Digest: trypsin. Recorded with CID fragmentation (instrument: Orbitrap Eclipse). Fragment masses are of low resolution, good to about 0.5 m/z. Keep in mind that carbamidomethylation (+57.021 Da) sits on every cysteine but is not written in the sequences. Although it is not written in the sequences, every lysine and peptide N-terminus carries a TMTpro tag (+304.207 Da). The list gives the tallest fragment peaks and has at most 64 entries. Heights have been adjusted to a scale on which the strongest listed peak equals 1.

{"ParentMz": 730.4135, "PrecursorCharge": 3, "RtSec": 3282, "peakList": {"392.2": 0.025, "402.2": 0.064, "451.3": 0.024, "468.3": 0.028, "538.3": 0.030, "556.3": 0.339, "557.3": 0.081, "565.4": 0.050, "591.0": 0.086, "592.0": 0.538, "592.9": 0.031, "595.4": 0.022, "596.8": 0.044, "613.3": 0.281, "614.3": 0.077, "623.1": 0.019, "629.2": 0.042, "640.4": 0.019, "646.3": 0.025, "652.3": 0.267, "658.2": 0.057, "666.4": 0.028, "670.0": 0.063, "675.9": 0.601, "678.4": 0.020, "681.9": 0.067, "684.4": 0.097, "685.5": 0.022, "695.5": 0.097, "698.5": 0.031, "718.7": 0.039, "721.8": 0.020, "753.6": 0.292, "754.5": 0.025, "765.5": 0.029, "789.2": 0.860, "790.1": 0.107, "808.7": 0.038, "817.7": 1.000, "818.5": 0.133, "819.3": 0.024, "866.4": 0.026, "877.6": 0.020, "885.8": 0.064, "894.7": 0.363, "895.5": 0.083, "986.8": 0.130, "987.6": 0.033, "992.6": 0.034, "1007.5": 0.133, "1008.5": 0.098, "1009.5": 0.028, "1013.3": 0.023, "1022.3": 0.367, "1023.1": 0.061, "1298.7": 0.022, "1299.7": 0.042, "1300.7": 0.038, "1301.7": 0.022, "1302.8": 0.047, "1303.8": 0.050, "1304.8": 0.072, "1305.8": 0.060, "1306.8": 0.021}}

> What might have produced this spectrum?
KVQFAPPEAGPGPSAQ (prob. 99%)

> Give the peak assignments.
402.2 (y4), 556.3 (y6), 613.3 (y7), 684.4 (y8), 1007.5 (y11), 592.0 (b5++), 753.6 (b8++), 789.2 (b9++), 817.7 (b10++), 894.7 (b12++), 986.8 (b14++), 1022.3 (b15++), 538.3 (y6-H2O), 595.4 (y7-H2O), 557.3 (y6 isotope), 614.3 (y7 isotope), 685.5 (y8 isotope), 1008.5 (y11 isotope)